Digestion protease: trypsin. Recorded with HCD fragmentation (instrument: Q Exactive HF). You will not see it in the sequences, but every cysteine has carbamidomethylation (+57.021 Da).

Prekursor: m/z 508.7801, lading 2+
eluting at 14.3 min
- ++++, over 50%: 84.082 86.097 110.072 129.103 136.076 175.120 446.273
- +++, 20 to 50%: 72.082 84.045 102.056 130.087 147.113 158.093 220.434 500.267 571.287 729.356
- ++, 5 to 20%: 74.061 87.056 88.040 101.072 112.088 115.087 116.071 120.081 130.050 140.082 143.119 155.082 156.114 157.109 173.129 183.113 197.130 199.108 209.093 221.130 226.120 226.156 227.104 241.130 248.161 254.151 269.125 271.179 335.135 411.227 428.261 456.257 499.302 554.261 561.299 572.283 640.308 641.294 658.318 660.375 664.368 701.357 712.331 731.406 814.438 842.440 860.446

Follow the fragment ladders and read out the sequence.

For the precursor at m/z 508.7801 in charge state 2+, the neutral mass is 1015.546 Da.

y series, C-terminal end first, starting from the mass of water plus a proton (19.018):
y1 175.120: +156.102 = R
y? 446.273: +271.153 = an unresolved gap
y? 561.299: +115.026 = D
y? 660.375: +99.076 = V
y? 731.406: +71.031 = A
y? 860.446: +129.040 = E
From the last y ion up to MH+: 156.11 = R

b series, reading in from the N-terminus, initial value a proton (1.007):
b? 456.257: +455.250 = an unresolved gap
b? 571.287: +115.030 = D
b? 658.318: +87.031 = S
b? 729.356: +71.038 = A
b? 842.440: +113.084 = L/I
Last b -> MH+ - H2O (whole peptide): 156.10 = R

The peptide in the match is REAVDSALR, at 1015.541 Da by calculation. These steps cannot tell L from I.

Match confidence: high
Ion assignments:
* 86.097 = imm(L/I)
* 175.120 = y1
* 446.273 = y4
* 571.287 = b5
* 500.267 = prec-17(2+)
* 72.082 = imm(V)
* 84.045 = imm(E-18)
* 729.356 = b7
* 158.093 = y1-17
* 102.056 = imm(E)
* 112.088 = imm(R-17)
* 701.357 = a7
* 554.261 = b5-17
* 731.406 = y7
* 658.318 = b6
* 157.109 = y1-18
* 860.446 = y8
* 271.179 = y2-17
* 88.040 = imm(D)
* 842.440 = b8
* 269.125 = b2-17
* 561.299 = y5
* 660.375 = y6
* 456.257 = b4
* 712.331 = b7-17
* 641.294 = b6-17
* 640.308 = b6-18
* 428.261 = y4-18